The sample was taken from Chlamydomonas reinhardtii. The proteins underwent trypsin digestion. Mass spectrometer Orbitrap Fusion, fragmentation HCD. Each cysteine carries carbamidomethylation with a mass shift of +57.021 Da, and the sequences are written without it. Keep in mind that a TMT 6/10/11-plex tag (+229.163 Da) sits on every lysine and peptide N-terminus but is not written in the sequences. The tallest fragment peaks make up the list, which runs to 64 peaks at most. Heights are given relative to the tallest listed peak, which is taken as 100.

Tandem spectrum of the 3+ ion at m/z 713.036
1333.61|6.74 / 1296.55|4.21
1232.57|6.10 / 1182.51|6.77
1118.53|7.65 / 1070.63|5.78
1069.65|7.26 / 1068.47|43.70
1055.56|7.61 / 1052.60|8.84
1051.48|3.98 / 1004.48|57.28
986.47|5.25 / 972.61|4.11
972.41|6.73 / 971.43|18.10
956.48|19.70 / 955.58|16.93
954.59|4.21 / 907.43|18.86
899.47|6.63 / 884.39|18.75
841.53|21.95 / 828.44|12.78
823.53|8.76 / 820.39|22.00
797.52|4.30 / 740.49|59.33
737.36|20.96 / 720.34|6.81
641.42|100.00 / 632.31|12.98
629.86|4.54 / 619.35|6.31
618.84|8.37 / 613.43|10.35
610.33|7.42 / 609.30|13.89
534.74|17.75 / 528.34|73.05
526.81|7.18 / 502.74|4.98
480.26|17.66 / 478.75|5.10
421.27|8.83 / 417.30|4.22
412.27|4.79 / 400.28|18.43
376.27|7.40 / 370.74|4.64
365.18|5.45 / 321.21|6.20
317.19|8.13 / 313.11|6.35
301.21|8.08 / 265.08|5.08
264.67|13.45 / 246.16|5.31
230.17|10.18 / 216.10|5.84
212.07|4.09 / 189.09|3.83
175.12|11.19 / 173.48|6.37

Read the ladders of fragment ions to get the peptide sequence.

Charge 3+ and m/z 713.036 put the neutral mass of the precursor at 2136.086 Da.

With water plus a proton (19.018) as the starting point, the y ladder from the C-terminus reads:
y1 175.12: +156.10 = R
y2 246.16: +71.04 = A
y3 317.19: +71.03 = A
y4 480.26: +163.07 = Y
y5 609.30: +129.04 = E
y6 737.36: +128.06 = Q
y7 884.39: +147.03 = M(+15.99)
y8 971.43: +87.04 = S
y9 1068.47: +97.04 = P
y10 1182.51: +114.04 = N
Difference between MH+ and the last y ion: 954.58 = a gap that this step does not resolve

b ions: N-terminus first, starting mass one proton (1.007):
b1 301.21: +300.20 = A with the terminal +229.16
b2 400.28: +99.07 = V
b3 528.34: +128.06 = Q
b4 641.42: +113.08 = L/I
b5 740.49: +99.07 = V
b6 841.53: +101.04 = T
b7 955.58: +114.05 = N

The matched peptide reads AVQLVTNNPSM[Oxidation]QEYAAR and has a calculated mass of 2136.084 Da. The masses do not tell L from I, so that choice is not read from the ladders.

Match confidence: 99%
Explained peaks:
y1	175.12
int(TN)	216.10
tag ion	230.17
y2	246.16
b1	301.21
y3	317.19
b2	400.28
y4	480.26
y9-CH4SO^2	502.74
b3	528.34
y9^2	534.74
y5	609.30
b4	641.42
y6-NH3	720.34
y6	737.36
b5	740.49
y7-CH4SO	820.39
b6-H2O	823.53
b6	841.53
y7	884.39
y8-CH4SO	907.43
b7	955.58
y8	971.43
y9-CH4SO	1004.48
b8-NH3	1052.60
y9	1068.47
y10	1182.51
y11-CH4SO	1232.57
y12-CH4SO	1333.61